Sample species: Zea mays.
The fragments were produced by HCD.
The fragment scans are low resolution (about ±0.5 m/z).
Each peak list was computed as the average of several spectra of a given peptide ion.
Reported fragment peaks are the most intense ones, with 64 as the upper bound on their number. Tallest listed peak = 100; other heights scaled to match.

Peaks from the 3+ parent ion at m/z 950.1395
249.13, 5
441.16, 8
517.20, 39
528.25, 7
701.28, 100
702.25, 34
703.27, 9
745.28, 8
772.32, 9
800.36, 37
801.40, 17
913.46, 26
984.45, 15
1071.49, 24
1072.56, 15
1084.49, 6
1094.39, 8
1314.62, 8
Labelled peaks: y5+ at 517.20 | y7+ at 701.28 | y7+ 13C at 702.25 | b6-H2O+ at 745.28 | y8+ at 800.36 | y8+ 13C at 801.40 | y9+ at 913.46 | y10+ at 984.45 | y11+ at 1071.49 | y11+ 13C at 1072.56 | b9+ at 1094.39 | y14+ at 1314.62
Proposed sequence: SVDFQWSPFPTEISGVSAIVPSPSGEK (0.90)
PTMs: none
Chemical formula: C130H194N30O42
Theoretical neutral mass: 2847.3967 Da
Matched intensity: 88%
Cleavages seen: 8 of 26
Order taken from the database: S1-F9, P10-I13, S14-V16, P21-S22, P23-K27